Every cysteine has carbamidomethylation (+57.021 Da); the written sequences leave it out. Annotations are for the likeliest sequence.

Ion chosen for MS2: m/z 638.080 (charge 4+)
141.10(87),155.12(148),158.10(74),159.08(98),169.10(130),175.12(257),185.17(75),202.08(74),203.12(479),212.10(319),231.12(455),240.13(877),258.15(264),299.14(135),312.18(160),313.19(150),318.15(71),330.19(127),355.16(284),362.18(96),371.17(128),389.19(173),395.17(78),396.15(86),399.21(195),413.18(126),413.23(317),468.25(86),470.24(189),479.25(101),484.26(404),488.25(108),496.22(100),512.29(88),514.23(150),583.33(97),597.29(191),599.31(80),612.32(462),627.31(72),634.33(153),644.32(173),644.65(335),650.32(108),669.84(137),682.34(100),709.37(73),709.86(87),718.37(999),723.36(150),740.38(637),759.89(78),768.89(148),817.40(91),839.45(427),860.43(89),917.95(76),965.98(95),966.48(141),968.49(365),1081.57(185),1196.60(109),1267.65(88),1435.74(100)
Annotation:
m/z 141.10: internal-PA-CO
m/z 159.08: b2
m/z 169.10: internal-PA
m/z 175.12: y1
m/z 202.08: internal-NS
m/z 203.12: internal-VM-CO
m/z 212.10: internal-PN
m/z 231.12: internal-VM
m/z 240.13: b3-H2O
m/z 258.15: b3
m/z 299.14: internal-PNS
m/z 312.18: y2
m/z 318.15: internal-SVM
m/z 330.19: internal-VMV
m/z 355.16: internal-PAAD
m/z 362.18: y6-NH3^2
m/z 371.17: b4-H2O
m/z 389.19: b4
m/z 413.18: internal-PNSN
m/z 413.23: y3
m/z 468.25: internal-PAADL
m/z 470.24: b5-H2O
m/z 479.25: y13^3
m/z 484.26: y4
m/z 488.25: b5
m/z 514.23: internal-PNSNT
m/z 583.33: b6-H2O
m/z 597.29: internal-PAADLE
m/z 612.32: y5
m/z 634.33: y11^2
m/z 650.32: y18^3
m/z 669.84: y12^2
m/z 709.37: y13-H2O^2
m/z 709.86: y13-NH3^2
m/z 718.37: y13^2
m/z 723.36: y6-NH3
m/z 740.38: y6
m/z 759.89: y14-H2O^2
m/z 768.89: y14^2
m/z 817.40: y15-NH3^2
m/z 839.45: y7
m/z 860.43: y16-H2O^2
m/z 965.98: y18-H2O^2
m/z 966.48: y18-H2O^2 isotope
m/z 968.49: y8
m/z 1081.57: y9
m/z 1196.60: y10
m/z 1267.65: y11
m/z 1435.74: y13
Suggested sequence: ASVMVLPNSNTPAADLEVQQATHR [0.90]
Molecular formula: C107H177N33O37S; Explained intensity: 85%; Cleavages seen: 19 of 23; Species: Homo sapiens; Precursor neutral mass: 2548.291 Da

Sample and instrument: The material is from Homo sapiens. Cleaved with trypsin. Fragmentation | HCD.